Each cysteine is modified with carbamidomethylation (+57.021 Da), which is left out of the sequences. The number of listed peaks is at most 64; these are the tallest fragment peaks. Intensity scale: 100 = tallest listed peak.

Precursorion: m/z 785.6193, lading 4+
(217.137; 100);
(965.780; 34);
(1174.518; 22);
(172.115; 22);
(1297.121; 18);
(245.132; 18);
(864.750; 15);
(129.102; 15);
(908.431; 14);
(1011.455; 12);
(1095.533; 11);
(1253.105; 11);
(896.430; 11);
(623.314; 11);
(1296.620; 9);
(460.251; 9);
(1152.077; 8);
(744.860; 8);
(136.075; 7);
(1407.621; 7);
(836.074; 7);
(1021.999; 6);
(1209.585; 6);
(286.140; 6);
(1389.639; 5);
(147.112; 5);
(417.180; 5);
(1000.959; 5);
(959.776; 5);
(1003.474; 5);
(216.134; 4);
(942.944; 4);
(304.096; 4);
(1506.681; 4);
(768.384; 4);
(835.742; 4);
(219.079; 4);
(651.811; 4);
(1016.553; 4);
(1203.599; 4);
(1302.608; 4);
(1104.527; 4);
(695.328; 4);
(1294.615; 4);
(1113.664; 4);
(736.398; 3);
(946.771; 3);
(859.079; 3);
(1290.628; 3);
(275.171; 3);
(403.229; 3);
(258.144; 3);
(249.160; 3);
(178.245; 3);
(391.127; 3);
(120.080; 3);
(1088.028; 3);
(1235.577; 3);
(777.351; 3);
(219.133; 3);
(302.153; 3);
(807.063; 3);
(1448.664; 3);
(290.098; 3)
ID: MIGDMSSDIFSRPVDVSKYDCIYGGAQK (very high)
Calculated monoisotopic mass: 3138.4460 Da; Precursor error: +0.7 ppm; Explained intensity: 82%; Backbone bonds with an ion: 22 of 27; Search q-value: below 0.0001; Order not fixed by the main ion series: S11-D15, G25-A26
Labelled peaks:
120.080,imm(F)
129.102,y_1-H2O
136.075,imm(Y)
147.112,y_1
216.134,internal SK
217.137,a_2
219.079,internal MS
245.132,b_2
258.144,y_2-NH3
275.171,y_2
286.140,internal IGD
290.098,internal SSD
302.153,b_3
304.096,internal GDM
391.127,internal GDMS
403.229,y_4
417.180,b_4
460.251,y_5
623.314,y_6
651.811,y_11^2
695.328,y_12^2
736.398,y_7
744.860,y_13^2
768.384,y_20^3
835.742,y_22^3
836.074,y_22^3 iso1
864.750,y_23^3
896.430,y_8
908.431,y_24^3
946.771,y_25^3
965.780,y_26^3
1003.474,y_27^3
1011.455,y_9
1021.999,y_18^2
1095.533,y_19^2
1152.077,y_20^2
1174.518,y_10
1209.585,y_21^2
1253.105,y_22^2
1296.620,y_23^2
1297.121,y_23^2 iso1
1302.608,y_11
1389.639,y_12

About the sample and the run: Organism(s): Prevotella intermedia ATCC 25611 = DSM 20706. Digestion enzyme: trypsin. Instrument = Orbitrap Fusion Lumos.